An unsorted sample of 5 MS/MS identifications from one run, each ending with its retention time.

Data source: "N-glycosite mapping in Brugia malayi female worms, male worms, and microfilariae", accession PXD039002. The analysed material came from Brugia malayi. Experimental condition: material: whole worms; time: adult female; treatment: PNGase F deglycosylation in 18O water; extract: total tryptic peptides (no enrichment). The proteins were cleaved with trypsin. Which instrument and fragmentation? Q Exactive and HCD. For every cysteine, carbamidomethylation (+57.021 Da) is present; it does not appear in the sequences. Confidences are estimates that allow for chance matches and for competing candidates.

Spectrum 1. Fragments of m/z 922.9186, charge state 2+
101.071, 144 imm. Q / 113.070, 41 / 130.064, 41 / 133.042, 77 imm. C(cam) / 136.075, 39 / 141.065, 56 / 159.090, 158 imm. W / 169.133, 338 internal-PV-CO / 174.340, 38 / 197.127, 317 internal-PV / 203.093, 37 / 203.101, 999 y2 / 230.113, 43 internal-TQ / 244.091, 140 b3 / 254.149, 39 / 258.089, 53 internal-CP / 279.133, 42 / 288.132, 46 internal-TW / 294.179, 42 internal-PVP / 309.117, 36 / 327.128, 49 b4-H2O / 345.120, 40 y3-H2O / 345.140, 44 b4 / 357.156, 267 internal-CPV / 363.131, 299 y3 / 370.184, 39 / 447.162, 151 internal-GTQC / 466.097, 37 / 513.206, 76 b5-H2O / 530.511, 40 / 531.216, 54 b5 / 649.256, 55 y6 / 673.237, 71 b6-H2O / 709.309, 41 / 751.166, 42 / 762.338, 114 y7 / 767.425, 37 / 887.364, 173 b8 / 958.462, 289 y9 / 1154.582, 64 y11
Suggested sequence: DGATWCPVPVIGTQCPS (confidence 0.99)
RT (min): 98.2

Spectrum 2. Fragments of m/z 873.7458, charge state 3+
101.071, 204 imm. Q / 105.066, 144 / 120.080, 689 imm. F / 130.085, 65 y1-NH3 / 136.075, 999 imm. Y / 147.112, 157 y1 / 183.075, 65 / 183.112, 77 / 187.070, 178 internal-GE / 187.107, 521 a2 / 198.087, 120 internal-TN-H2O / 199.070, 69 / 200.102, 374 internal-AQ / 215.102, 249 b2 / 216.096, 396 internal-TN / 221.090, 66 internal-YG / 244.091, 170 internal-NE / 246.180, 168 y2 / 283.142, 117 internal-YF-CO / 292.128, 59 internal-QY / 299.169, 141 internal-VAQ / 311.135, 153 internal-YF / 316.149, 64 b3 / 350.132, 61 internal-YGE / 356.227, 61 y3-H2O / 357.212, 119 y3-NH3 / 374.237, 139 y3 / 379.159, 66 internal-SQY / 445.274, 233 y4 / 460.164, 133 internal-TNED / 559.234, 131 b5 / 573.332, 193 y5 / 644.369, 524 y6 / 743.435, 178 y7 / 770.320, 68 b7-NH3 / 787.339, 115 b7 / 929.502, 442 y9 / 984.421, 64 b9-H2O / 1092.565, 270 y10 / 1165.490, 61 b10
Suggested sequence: DVTNEDLSQYFSQYGEVAQAQVK (confidence 0.99)
RT (min): 101.9

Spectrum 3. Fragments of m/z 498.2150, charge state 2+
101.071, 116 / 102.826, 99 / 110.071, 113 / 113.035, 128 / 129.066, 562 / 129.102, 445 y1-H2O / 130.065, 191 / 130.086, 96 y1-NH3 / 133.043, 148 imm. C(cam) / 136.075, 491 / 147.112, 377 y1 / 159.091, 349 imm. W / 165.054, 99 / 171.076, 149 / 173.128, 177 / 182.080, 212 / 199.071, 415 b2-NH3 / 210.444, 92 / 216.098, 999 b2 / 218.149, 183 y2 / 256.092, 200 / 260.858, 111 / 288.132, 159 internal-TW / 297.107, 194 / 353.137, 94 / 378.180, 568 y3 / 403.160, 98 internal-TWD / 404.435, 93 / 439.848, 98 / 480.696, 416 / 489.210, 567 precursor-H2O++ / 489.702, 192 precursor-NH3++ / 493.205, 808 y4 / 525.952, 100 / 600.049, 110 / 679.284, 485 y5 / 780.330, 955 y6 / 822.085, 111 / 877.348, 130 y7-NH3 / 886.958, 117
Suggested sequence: TNTWDCAK (confidence 0.99)
RT (min): 27.0

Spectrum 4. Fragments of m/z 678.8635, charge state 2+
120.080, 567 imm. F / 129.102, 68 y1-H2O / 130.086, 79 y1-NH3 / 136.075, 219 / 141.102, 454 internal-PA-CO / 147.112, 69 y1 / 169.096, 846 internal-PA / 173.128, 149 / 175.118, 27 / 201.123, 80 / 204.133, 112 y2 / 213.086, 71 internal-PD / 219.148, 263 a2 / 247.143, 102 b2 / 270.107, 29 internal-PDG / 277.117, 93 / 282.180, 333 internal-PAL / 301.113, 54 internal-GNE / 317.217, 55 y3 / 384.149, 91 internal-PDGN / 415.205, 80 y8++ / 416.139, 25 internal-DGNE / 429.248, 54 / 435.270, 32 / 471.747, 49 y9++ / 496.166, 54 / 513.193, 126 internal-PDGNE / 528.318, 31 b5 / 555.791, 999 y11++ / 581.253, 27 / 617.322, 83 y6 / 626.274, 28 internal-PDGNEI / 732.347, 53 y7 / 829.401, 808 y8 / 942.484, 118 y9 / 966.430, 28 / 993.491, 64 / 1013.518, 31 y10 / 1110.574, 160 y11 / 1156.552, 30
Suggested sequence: FVPALPDGNEIGK (confidence 0.99)
RT (min): 71.4

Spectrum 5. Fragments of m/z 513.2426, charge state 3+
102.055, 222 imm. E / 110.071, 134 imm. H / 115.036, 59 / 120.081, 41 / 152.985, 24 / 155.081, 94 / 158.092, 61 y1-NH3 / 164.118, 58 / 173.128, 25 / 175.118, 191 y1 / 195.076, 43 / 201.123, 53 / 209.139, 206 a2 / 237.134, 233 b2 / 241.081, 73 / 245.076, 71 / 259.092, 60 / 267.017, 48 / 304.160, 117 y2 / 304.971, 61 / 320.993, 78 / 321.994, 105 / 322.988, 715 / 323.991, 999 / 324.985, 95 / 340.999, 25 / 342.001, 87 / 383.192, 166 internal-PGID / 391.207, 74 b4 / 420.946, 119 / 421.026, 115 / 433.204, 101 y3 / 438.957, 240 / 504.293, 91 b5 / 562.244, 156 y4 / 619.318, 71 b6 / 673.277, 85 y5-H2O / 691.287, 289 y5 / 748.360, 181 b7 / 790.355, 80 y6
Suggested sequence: HVPGIDEVEEEER (confidence 0.99)
RT (min): 52.3